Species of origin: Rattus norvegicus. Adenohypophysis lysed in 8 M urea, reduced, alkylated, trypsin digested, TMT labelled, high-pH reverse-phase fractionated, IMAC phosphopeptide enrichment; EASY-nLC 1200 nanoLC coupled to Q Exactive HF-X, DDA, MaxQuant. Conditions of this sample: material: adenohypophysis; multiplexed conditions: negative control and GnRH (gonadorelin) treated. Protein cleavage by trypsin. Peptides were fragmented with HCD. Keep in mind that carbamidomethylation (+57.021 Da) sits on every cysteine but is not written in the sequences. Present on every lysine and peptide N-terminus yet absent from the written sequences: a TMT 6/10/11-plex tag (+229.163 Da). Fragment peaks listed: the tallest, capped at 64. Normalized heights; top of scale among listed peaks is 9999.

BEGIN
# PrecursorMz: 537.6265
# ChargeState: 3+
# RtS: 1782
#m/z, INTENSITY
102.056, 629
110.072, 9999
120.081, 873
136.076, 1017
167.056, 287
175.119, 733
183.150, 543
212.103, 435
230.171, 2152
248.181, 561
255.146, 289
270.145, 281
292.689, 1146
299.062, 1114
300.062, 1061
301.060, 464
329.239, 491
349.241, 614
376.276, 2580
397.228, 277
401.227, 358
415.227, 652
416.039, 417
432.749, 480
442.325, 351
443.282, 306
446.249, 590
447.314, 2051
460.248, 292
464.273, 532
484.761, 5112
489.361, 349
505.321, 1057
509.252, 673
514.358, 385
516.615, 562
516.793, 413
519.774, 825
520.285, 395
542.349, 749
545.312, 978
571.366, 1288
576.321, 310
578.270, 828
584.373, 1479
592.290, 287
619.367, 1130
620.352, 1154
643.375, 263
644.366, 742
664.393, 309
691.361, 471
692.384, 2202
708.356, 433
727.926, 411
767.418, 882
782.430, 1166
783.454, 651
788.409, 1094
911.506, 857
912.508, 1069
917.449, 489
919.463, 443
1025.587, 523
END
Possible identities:
1. TDVFHYNEK (99%)
Mods: only the fixed ones | Elemental formula: C68[13C]8H113N15[15N]2O21 | Mass error: +4.4 ppm | Explained intensity: 42% | Cleavages seen: 7 of 8 | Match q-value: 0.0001 | Measured neutral mass: 1609.858 Da
Fragment matches: 102.056 (immonium E), 110.072 (immonium H), 120.081 (immonium F), 136.076 (immonium Y), 230.171 (intact tag), 376.276 (y1), 415.227 (b5++), 446.249 (b2), 460.248 (y5++), 505.321 (y2), 545.312 (b3), 619.367 (y3), 664.393 (a4), 692.384 (b4), 782.430 (y4)